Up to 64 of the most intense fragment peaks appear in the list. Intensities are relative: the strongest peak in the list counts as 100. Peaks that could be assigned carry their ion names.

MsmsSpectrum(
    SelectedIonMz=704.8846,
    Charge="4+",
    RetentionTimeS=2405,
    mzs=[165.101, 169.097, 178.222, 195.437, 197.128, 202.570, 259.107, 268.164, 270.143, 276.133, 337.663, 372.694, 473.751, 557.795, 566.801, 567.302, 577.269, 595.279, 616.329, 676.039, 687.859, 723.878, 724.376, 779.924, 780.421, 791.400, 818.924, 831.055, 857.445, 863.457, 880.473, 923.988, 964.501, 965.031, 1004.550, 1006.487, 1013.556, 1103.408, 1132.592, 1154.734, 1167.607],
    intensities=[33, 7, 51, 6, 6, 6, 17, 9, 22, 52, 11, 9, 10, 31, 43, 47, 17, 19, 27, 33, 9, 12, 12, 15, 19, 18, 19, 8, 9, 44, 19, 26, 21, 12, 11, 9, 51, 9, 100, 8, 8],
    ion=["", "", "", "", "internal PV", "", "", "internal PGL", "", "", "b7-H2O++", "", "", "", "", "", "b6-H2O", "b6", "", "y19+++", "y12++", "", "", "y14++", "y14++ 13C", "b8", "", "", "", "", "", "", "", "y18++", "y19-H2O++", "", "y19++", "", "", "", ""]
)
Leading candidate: EHAVASPVPGLTVIAGGKYTTYRVMAK
Confidence in the match: toss-up
Competing matches: nothing close

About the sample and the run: The sample was obtained from Mycolicibacterium smegmatis. Conditions of this sample: material: cells; genotype: ApeB-FLAG; treatment: anhydrotetracycline induction; dose: 10 ng/mL anhydrotetracycline; time: stationary phase (24 h); medium: Middlebrook 7H9 with 0.2% glycerol and 0.05% Tween 80; extract: anti-FLAG immunoprecipitation eluate. The proteins underwent trypsin digestion. Instrument = Orbitrap Fusion Lumos; fragmentation = HCD.